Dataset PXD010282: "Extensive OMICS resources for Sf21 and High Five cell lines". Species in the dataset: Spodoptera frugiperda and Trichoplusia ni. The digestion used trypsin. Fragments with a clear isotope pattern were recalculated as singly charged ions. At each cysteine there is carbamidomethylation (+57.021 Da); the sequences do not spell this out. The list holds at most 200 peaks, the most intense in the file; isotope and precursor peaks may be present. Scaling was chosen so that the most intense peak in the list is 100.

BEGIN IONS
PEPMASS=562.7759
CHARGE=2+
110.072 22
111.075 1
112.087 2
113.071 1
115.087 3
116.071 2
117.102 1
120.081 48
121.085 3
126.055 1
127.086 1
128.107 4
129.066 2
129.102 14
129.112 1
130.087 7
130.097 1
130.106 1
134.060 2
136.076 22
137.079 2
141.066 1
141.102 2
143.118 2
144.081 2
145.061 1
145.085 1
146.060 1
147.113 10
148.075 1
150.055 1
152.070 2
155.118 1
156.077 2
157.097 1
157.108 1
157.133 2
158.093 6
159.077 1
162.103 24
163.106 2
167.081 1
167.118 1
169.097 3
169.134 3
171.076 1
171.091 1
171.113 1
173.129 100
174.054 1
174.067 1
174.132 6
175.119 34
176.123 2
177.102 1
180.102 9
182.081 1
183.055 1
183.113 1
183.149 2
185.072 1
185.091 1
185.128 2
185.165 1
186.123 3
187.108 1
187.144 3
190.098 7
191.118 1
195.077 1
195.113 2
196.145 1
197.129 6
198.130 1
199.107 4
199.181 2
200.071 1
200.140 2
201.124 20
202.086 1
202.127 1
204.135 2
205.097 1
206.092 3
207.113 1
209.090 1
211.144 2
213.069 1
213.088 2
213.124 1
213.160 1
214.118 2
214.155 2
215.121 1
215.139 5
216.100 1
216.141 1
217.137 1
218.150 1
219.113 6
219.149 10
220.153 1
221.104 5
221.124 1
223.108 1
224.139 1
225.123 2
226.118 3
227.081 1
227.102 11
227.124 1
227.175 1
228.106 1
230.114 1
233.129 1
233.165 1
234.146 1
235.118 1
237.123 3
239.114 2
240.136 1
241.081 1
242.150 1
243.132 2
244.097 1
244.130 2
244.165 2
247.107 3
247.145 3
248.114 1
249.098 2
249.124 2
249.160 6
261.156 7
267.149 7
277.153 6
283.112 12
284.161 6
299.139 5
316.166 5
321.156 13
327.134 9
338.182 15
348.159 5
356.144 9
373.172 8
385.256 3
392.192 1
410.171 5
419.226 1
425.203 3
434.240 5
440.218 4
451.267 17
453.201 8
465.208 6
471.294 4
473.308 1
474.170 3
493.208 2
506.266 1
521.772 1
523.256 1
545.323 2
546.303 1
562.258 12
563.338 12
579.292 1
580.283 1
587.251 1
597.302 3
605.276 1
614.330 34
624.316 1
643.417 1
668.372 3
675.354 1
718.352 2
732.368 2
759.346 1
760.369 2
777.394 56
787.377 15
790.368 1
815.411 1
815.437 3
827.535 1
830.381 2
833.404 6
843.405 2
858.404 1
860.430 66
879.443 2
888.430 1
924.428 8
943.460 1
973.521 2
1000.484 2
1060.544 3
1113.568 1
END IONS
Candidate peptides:
1) SLM[+15.9949]YYLYR, probability 99%
Monoisotopic mass: 1123.5372 Da; Error: +0.0 ppm; Bond coverage: 6 of 7; Measured neutral mass: 1123.537 Da
Fragment annotation:
a2 173.129
y6-CH4SO 860.430
y5 777.394
y1 175.119
y4 614.330
imm. Y 136.076
b2 201.124
y3 451.267
y2 338.182
b6 787.377
y2-NH3 321.156
int YY 327.134
y6 924.428
y1-NH3 158.093
a2 isotope 174.132
b3-CH4SO 284.161
int YL-CO 249.160
int YL 277.153
b3 348.159
y3-NH3 434.240
int YY-CO 299.139
int YYL 440.218
int M[+15.9949]YY 474.170
y4-NH3 597.302
y1 isotope 176.123
b4-H2O 493.208
imm. R-NH3 112.087
y5-NH3 760.369
imm. Y isotope 137.079
y7-CH4SO 973.521
b2 isotope 202.127
b2-H2O 183.113
y1-H2O 157.108
imm. R 129.112
int LM[+15.9949]YY 587.251